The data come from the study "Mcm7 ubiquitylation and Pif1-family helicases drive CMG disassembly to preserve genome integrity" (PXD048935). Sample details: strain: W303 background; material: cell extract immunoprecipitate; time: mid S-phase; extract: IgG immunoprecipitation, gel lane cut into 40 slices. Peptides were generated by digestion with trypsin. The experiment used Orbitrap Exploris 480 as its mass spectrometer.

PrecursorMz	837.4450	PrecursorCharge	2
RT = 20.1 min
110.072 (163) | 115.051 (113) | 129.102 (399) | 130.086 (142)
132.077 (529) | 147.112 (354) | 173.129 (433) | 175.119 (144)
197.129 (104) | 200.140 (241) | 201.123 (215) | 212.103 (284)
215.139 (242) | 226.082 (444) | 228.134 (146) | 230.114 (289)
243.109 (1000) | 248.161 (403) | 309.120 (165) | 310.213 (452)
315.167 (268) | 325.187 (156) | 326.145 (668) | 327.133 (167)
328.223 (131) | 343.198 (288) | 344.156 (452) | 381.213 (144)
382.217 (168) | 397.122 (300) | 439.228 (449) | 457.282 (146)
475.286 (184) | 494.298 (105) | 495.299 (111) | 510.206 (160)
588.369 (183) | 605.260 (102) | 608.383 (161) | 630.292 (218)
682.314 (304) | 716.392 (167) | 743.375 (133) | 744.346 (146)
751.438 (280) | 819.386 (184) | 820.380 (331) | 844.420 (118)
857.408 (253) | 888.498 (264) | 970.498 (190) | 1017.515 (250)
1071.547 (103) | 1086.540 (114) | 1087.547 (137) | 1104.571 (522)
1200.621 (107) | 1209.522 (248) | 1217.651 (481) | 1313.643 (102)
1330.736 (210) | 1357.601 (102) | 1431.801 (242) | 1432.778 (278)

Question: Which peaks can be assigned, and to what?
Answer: y1 +K 147.112 | y2 +T 248.161 | y4 +NI 475.286 | y5 +L 588.369 | y6 +Y 751.438 | y7 +H 888.498 | y9 +SE 1104.571 | y10 +L 1217.651 | y11 +I 1330.736 | y12 +T 1431.801 | y12++ 716.392 | b2 +NQ 243.109 | b3 +T 344.156 | b9 1086.540 | b11 +LN 1313.643 | y1-H2O 129.102 | y1-NH3 130.086 | y4-H2O 457.282 | y9-NH3 1087.547 | y10-NH3 1200.621 | b2-NH3 226.082 | b3-H2O 326.145 | b3-NH3 327.133 | b4-H2O 439.228 | internal LS-CO 173.129 | internal TI-H2O 197.129 | internal LN-CO 200.140 | internal LS 201.123 | internal QT-H2O 212.103 | internal TI 215.139 | internal LN 228.134 | internal QT 230.114 | internal TIL-H2O 310.213 | internal QTI-H2O 325.187 | internal TIL 328.223 | internal QTI 343.198 | immonium H 110.072

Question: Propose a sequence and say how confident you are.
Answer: NQTILSEHYLNITK
Probability: 0.99

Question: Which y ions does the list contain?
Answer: y1, y2, y4, y5, y6, y7, y9, y10, y11 and y12.

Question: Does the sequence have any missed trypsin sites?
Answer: Missed cleavages: none.

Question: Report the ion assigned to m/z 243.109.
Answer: The peak at m/z 243.109 belongs to b2, i.e. the first 2 residues (NQ), charge 1+.